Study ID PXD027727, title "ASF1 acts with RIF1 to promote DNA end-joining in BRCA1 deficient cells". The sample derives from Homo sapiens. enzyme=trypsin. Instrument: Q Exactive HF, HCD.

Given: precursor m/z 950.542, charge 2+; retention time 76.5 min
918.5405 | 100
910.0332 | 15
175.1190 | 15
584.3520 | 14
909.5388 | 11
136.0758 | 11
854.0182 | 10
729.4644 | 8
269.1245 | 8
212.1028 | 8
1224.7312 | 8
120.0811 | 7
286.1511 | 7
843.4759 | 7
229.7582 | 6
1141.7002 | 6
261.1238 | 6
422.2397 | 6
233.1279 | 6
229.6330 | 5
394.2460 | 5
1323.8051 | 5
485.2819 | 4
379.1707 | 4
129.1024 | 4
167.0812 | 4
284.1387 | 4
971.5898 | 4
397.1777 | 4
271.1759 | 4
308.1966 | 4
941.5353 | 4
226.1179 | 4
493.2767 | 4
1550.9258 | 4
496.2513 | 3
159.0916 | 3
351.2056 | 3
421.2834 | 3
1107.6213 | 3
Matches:
#1 ERQVVM[+15.9949]AVLEALTGVLR, fairly high
PTMs: oxidation on M6; Molecular formula: C82H146N24O25S; Calculated monoisotopic mass: 1899.0612 Da; Bond coverage: 5 of 16; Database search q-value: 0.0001; Observed mass: 1899.069 Da
Identified fragments:
918.5405 | 100 = precursor-CH4SO 2+
910.0332 | 15 = ?
175.1190 | 15 = y1
584.3520 | 14 = ?
909.5388 | 11 = ?
136.0758 | 11 = ?
854.0182 | 10 = ?
729.4644 | 8 = y7
269.1245 | 8 = b2-NH3
212.1028 | 8 = ?
1224.7312 | 8 = y12-CH4SO
120.0811 | 7 = ?
286.1511 | 7 = b2
843.4759 | 7 = ?
229.7582 | 6 = ?
1141.7002 | 6 = y11
261.1238 | 6 = ?
422.2397 | 6 = ?
233.1279 | 6 = ?
229.6330 | 5 = ?
394.2460 | 5 = ?
1323.8051 | 5 = y13-CH4SO
485.2819 | 4 = ?
379.1707 | 4 = ?
129.1024 | 4 = ?
167.0812 | 4 = ?
284.1387 | 4 = ?
971.5898 | 4 = y9
397.1777 | 4 = ?
271.1759 | 4 = y2-NH3
308.1966 | 4 = ?
941.5353 | 4 = precursor-H2O 2+
226.1179 | 4 = ?
493.2767 | 4 = ?
1550.9258 | 4 = y15-CH4SO
496.2513 | 3 = b4-NH3
159.0916 | 3 = ?
351.2056 | 3 = ?
421.2834 | 3 = ?
1107.6213 | 3 = b10-CH4SO